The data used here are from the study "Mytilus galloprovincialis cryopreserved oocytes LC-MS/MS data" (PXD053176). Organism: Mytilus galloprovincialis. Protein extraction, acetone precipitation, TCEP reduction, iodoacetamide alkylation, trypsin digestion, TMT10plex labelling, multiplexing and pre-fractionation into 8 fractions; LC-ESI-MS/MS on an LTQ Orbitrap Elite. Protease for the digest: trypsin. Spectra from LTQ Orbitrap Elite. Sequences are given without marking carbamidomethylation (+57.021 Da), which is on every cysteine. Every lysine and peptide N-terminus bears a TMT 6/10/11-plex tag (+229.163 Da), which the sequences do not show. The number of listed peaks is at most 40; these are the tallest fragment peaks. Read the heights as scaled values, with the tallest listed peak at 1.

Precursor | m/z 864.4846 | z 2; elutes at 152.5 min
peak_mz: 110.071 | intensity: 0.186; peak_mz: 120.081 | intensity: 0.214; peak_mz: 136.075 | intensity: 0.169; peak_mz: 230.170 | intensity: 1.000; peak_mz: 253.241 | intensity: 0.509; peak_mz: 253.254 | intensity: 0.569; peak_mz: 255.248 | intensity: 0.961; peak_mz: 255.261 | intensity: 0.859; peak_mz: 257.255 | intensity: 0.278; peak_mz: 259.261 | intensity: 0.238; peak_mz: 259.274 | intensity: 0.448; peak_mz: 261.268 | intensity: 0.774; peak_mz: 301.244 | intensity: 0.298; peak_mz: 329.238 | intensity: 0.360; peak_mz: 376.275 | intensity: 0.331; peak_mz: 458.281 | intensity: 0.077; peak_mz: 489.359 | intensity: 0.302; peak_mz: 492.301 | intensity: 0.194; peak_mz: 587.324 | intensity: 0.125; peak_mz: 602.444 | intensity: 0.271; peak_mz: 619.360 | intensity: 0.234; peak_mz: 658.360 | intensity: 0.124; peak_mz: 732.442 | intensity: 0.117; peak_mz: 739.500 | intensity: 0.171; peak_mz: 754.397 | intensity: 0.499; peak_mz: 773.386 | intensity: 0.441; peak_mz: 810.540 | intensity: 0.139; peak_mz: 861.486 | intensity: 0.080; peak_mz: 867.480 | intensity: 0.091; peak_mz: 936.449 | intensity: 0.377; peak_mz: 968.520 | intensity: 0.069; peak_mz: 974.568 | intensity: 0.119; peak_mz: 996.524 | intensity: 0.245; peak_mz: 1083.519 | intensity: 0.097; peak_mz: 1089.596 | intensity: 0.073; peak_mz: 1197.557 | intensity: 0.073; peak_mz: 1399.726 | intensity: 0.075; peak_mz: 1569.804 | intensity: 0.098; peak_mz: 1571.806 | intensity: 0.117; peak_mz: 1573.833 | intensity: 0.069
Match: VYFDIEIGGEK, 99%
PTMs: only the fixed ones; Theoretical neutral mass: 1726.9547 Da; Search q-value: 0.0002; Precursor neutral mass: 1726.955 Da; Order not shown by the fragments: G8-E10
Annotated peaks:
| m/z | ion |
|---|---|
| 230.170 | intact tag |
| 754.397 | b4 |
| 329.238 | b1 |
| 376.275 | y1 |
| 301.244 | a1 |
| 996.524 | b6 |
| 619.360 | y4 |
| 120.081 | imm(F) |
| 492.301 | b2 |
| 136.075 | imm(Y) |
| 974.568 | y7 |
| 732.442 | y5 |
| 867.480 | b5 |
| 861.486 | y6 |
| 1399.726 | y10 |
| 1089.596 | y8 |